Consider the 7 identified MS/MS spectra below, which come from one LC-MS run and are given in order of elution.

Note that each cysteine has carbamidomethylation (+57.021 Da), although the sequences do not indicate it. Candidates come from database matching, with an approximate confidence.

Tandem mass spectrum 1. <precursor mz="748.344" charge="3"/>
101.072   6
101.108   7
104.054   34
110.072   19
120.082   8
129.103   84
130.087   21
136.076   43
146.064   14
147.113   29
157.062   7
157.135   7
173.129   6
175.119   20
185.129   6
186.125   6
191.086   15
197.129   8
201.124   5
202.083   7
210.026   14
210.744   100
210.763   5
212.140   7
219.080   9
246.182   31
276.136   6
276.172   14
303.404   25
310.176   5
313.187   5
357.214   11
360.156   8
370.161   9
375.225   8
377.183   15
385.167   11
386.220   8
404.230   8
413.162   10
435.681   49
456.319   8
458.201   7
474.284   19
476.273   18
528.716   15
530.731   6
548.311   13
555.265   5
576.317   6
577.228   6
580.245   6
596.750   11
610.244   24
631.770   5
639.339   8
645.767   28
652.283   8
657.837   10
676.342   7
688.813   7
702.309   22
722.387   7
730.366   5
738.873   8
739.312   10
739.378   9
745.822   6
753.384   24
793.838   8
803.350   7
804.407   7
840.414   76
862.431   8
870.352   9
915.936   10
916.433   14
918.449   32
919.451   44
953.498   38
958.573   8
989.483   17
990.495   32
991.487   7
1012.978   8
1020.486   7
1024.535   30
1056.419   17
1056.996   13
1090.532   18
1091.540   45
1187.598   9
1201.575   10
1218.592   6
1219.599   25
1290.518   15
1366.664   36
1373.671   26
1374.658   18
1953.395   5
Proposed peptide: MSGHGREN[Deamidated]GEYALSNYTEVK [high]
Monoisotopic mass: 2241.9961 Da | Share of listed intensity explained: 51% | Neutral mass: 2242.010 Da
Labelled peaks: 147.113 -> y1 +K; 246.182 -> y2 +V; 375.225 -> y3 +E; 476.273 -> y4 +T; 639.339 -> y5 +Y; 753.384 -> y6 +N; 840.414 -> y7 +S; 953.498 -> y8 +L; 1024.535 -> y9 +A; 1187.598 -> y10 +Y; 1373.671 -> y12 +GE; 915.936 -> y16^2+; 1012.978 -> y18^2+ +GH; 219.080 -> b2 +MS; 413.162 -> b4 +GH; 870.352 -> b8; 435.681 -> b8^2+; 1056.419 -> b10 +GE; 528.716 -> b10^2+; 610.244 -> b11^2+ +Y; 1290.518 -> b12 +A; 645.767 -> b12^2+; 702.309 -> b13^2+ +L; 745.822 -> b14^2+ +S; 129.103 -> y1-H2O; 130.087 -> y1-NH3; 357.214 -> y3-H2O; 793.838 -> b15-H2O^2+; 191.086 -> a2; 385.167 -> a4; 157.135 -> internal-AL-CO; 173.129 -> internal-LS-CO; 185.129 -> internal-AL; 201.124 -> internal-LS; 202.083 -> internal-SN; 458.201 -> internal-GREN[Deamidated]; 101.108 -> K immonium; 104.054 -> M immonium; 110.072 -> H immonium; 136.076 -> Y immonium; 916.433 -> y16^2+ iso1

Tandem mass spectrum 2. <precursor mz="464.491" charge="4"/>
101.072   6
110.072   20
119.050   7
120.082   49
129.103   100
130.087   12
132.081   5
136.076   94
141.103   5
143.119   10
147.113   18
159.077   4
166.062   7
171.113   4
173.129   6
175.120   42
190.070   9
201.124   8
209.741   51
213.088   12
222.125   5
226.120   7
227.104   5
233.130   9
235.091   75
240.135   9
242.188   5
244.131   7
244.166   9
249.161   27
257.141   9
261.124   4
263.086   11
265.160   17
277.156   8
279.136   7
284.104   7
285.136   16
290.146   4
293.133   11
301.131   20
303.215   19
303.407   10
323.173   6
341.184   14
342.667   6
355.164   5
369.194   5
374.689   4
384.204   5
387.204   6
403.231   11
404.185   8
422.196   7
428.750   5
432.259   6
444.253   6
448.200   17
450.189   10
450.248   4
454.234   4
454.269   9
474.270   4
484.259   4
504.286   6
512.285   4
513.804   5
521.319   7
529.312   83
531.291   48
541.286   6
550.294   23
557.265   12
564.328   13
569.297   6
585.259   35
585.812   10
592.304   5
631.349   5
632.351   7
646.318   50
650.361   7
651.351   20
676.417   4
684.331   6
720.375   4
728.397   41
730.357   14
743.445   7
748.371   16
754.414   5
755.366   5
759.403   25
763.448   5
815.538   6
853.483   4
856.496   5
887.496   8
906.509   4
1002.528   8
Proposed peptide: YHFHVAPDKLDGALDR selected as M+1 [very high]
Monoisotopic mass: 1852.9220 Da | Share of listed intensity explained: 40% | Neutral mass: 1853.935 Da (M+1 peak)
Labelled peaks: 175.120 -> y1 +R; 290.146 -> y2 +D; 403.231 -> y3 +L; 474.270 -> y4 +A; 531.291 -> y5 +G; 646.318 -> y6 +D; 759.403 -> y7 +L; 887.496 -> y8 +K; 444.253 -> y8^2+; 1002.528 -> y9 +D; 550.294 -> y10^2+ +P; 585.812 -> y11^2+ +A; 301.131 -> b2 +YH; 448.200 -> b3 +F; 585.259 -> b4 +H; 293.133 -> b4^2+; 684.331 -> b5 +V; 342.667 -> b5^2+; 755.366 -> b6 +A; 257.141 -> y5-H2O^2+; 541.286 -> y10-H2O^2+; 557.265 -> a4; 341.184 -> internal-PDK; 384.204 -> internal-FHV; 422.196 -> internal-HFH; 454.269 -> internal-PDKL; 569.297 -> internal-PDKLD; 110.072 -> H immonium; 120.082 -> F immonium; 136.076 -> Y immonium

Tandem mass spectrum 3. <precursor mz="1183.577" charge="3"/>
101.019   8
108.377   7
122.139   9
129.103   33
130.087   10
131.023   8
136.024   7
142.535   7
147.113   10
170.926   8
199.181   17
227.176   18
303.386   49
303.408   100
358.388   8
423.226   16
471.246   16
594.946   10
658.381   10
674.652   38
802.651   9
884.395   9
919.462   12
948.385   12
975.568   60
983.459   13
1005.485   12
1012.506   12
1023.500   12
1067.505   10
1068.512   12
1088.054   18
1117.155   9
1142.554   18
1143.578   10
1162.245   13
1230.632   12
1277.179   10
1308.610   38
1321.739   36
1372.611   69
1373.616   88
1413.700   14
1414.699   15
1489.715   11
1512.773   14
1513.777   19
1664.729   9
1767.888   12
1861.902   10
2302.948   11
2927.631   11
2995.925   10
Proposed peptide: LLEDYKNEHGTIVGYQNAKPYEGENLM[Oxidation]FEK selected as M+3 [high]
Monoisotopic mass: 3544.6821 Da | Share of listed intensity explained: 42% | Neutral mass: 3547.709 Da (M+3 peak)
Labelled peaks: 147.113 -> y1 +K; 423.226 -> y3 +FE; 983.459 -> y8; 1372.611 -> y11 +PYE; 227.176 -> b2 +LL; 471.246 -> b4 +ED; 1005.485 -> b8; 1142.554 -> b9 +H; 1413.700 -> b12 +GTI; 1512.773 -> b13 +V; 1023.500 -> b18^2+; 129.103 -> y1-H2O; 130.087 -> y1-NH3; 1308.610 -> y11-CH4SO; 199.181 -> a2; 1373.616 -> y11 iso1; 1414.699 -> b12 iso1; 1513.777 -> b13 iso1

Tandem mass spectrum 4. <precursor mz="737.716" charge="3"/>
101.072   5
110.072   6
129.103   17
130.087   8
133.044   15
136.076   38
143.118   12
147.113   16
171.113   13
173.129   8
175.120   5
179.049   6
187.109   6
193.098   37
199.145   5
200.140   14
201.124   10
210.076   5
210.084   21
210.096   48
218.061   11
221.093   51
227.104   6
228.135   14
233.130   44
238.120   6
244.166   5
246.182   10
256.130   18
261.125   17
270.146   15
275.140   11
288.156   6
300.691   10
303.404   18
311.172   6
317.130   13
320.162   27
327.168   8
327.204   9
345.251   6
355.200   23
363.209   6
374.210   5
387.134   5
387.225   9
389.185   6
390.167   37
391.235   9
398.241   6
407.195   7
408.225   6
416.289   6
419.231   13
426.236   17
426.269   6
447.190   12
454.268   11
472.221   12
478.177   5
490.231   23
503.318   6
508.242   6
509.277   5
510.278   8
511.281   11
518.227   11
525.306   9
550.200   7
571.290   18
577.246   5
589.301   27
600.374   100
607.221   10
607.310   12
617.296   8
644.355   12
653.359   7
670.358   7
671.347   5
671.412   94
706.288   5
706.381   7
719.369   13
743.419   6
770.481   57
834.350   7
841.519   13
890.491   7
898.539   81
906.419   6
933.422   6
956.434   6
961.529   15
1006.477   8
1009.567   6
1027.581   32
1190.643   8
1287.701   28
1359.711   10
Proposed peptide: GYVSTVVGCPYEGAVAPSAVVK selected as M+1 [very high]
Monoisotopic mass: 2209.1089 Da | Share of listed intensity explained: 73% | Neutral mass: 2210.126 Da (M+1 peak)
Labelled peaks: 147.113 -> y1 +K; 246.182 -> y2 +V; 345.251 -> y3 +V; 173.129 -> y3^2+; 416.289 -> y4 +A; 503.318 -> y5 +S; 600.374 -> y6 +P; 300.691 -> y6^2+; 671.412 -> y7 +A; 770.481 -> y8 +V; 841.519 -> y9 +A; 898.539 -> y10 +G; 1027.581 -> y11 +E; 1190.643 -> y12 +Y; 1287.701 -> y13 +P; 644.355 -> y13^2+; 221.093 -> b2 +GY; 320.162 -> b3 +V; 407.195 -> b4 +S; 508.242 -> b5 +T; 607.310 -> b6 +V; 706.381 -> b7 +V; 129.103 -> y1-H2O; 130.087 -> y1-NH3; 327.204 -> y7-H2O^2+; 1009.567 -> y11-H2O; 389.185 -> b4-H2O; 490.231 -> b5-H2O; 589.301 -> b6-H2O; 193.098 -> a2; 143.118 -> internal-AV-CO; 171.113 -> internal-AV; 187.109 -> internal-VS; 199.145 -> internal-VV; 201.124 -> internal-TV; 218.061 -> internal-GC; 228.135 -> internal-GAV; 233.130 -> internal-PY-CO; 238.120 -> internal-APS-H2O; 256.130 -> internal-APS; 261.125 -> internal-PY; 270.146 -> internal-VST-H2O; 288.156 -> internal-VST; 317.130 -> internal-VGC; 327.168 -> internal-APSA; 355.200 -> internal-VAPS; 387.225 -> internal-VSTV; 390.167 -> internal-PYE; 447.190 -> internal-PYEG; 454.268 -> internal-PSAVV; 478.177 -> internal-GCPY; 518.227 -> internal-PYEGA; 550.200 -> internal-CPYE; 617.296 -> internal-PYEGAV; 133.044 -> C(cam) immonium; 136.076 -> Y immonium

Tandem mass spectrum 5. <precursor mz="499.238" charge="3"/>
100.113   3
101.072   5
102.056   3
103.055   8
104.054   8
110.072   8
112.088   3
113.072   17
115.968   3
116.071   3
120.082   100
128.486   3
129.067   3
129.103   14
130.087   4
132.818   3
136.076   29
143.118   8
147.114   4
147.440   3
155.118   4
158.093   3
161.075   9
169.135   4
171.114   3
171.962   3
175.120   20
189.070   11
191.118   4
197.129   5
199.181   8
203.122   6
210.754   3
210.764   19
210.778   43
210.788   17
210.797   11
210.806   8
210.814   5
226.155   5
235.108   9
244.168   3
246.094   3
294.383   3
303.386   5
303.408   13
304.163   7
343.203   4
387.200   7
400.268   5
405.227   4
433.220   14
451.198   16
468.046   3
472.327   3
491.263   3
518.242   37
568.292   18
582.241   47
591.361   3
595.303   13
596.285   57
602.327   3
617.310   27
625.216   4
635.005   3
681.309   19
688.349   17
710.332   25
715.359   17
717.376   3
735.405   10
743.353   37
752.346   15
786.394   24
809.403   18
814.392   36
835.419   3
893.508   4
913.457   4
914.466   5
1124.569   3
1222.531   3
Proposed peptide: REFYFAVMM[Oxidation]ER selected as M+1 [very high]
Monoisotopic mass: 1493.6795 Da | Share of listed intensity explained: 60% | Neutral mass: 1494.692 Da (M+1 peak)
Labelled peaks: 175.120 -> y1 +R; 304.163 -> y2 +E; 451.198 -> y3 +M[Oxidation]; 582.241 -> y4 +M; 681.309 -> y5 +V; 752.346 -> y6 +A; 433.220 -> b3 +REF; 596.285 -> b4 +Y; 743.353 -> b5 +F; 814.392 -> b6 +A; 913.457 -> b7 +V; 158.093 -> y1-NH3; 387.200 -> y3-CH4SO; 518.242 -> y4-CH4SO; 617.310 -> y5-CH4SO; 688.349 -> y6-CH4SO; 835.419 -> y7-CH4SO; 405.227 -> a3; 568.292 -> a4; 715.359 -> a5; 786.394 -> a6; 143.118 -> internal-AV-CO; 171.114 -> internal-AV; 102.056 -> E immonium; 104.054 -> M immonium; 112.088 -> R-NH3 immonium; 120.082 -> F immonium; 136.076 -> Y immonium; 914.466 -> b7 iso1

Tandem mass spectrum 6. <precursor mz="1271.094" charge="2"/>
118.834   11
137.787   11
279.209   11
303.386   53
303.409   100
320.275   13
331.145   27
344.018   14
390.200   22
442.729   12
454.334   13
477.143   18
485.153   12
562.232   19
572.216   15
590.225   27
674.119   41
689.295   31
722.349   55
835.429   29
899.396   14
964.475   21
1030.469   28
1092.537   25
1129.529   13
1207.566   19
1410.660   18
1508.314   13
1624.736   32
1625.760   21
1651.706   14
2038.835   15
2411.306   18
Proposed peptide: GSDCGIVNINTTTN[Deamidated]GAEIGGAFGGEK selected as M+1 [high]
Monoisotopic mass: 2539.1497 Da | Share of listed intensity explained: 49% | Neutral mass: 2540.173 Da (M+1 peak)
Labelled peaks: 390.200 -> y4; 722.349 -> y8; 835.429 -> y9 +I; 964.475 -> y10 +E; 1092.537 -> y12 +GA; 1207.566 -> y13 +N[Deamidated]; 1624.736 -> y17; 477.143 -> b5; 590.225 -> b6 +I; 689.295 -> b7 +V; 1030.469 -> b10 +NIN; 572.216 -> b6-H2O; 899.396 -> b9-NH3; 562.232 -> a6; 331.145 -> internal-CGI

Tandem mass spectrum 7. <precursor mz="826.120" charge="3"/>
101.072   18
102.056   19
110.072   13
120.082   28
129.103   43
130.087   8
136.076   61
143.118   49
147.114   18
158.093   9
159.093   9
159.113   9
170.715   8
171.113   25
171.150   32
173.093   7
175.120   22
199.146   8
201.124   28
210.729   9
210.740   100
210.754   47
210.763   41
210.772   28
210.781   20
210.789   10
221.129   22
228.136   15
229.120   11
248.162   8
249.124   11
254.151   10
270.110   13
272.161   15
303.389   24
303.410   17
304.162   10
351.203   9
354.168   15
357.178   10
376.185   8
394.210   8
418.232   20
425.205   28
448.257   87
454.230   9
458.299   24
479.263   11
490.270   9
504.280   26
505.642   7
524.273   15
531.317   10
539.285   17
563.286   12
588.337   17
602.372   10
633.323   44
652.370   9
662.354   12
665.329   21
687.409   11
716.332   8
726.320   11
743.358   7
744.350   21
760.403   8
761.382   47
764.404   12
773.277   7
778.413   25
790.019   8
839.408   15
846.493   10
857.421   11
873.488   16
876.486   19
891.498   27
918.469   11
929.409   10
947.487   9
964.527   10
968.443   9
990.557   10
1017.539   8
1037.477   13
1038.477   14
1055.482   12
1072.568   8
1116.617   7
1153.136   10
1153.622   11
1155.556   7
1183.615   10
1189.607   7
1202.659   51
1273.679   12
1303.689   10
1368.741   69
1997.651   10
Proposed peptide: GITFEDVRVPKENVLIGEGAGFK selected as M+1 [very high]
Monoisotopic mass: 2474.3169 Da | Share of listed intensity explained: 24% | Neutral mass: 2475.338 Da (M+1 peak)
Labelled peaks: 147.114 -> y1 +K; 351.203 -> y3 +GF; 479.263 -> y5 +GA; 665.329 -> y7 +GE; 778.413 -> y8 +I; 891.498 -> y9 +L; 990.557 -> y10 +V; 964.527 -> y18^2+; 171.113 -> b2 +GI; 272.161 -> b3 +T; 918.469 -> b8; 1017.539 -> b9 +V; 129.103 -> y1-H2O; 130.087 -> y1-NH3; 760.403 -> y8-H2O; 761.382 -> y8-NH3; 873.488 -> y9-H2O; 254.151 -> b3-H2O; 744.350 -> b7-H2O; 143.118 -> a2; 357.178 -> internal-IGEG; 102.056 -> E immonium; 120.082 -> F immonium

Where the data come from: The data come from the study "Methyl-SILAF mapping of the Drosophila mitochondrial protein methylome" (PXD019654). Sample from Drosophila melanogaster. Protease: trypsin. MS2 fragmentation method: HCD.